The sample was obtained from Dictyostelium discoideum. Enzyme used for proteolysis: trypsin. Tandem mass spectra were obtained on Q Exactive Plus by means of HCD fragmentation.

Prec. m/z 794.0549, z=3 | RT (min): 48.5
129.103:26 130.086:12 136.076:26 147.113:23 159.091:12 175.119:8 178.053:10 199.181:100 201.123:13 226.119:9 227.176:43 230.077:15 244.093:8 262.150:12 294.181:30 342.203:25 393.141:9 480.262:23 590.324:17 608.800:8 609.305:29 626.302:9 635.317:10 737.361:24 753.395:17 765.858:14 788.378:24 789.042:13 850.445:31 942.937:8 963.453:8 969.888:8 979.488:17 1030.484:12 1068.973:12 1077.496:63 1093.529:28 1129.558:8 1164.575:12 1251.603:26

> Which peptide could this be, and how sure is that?
IIDLDKDGC(cam)VSANELQEWFK 99%

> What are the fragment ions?
129.10 is y1-H2O+, 130.09 is y1-NH3+, 147.11 is y1+, 159.09 is Imm-W, 199.18 is a2+, 227.18 is b2+, 244.09 is NE internal, 294.18 is y2+, 342.20 is b3+, 480.26 is y3+, 608.80 is b11++, 609.31 is y4+, 626.30 is y10++, 635.32 is b12-H2O++, 737.36 is y5+, 765.86 is b14++, 788.38 is parent-NH3+++, 850.45 is y6+, 979.49 is y7+, 1030.48 is b9+, 1068.97 is y18-NH3++, 1077.50 is y18++, 1093.53 is y8+, 1129.56 is b10+, 1164.58 is y9+, 1251.60 is y10+

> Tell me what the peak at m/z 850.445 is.
The annotation at m/z 850.445 is y6+, which stands for the last 6 residues (LQEWFK), charge 1+.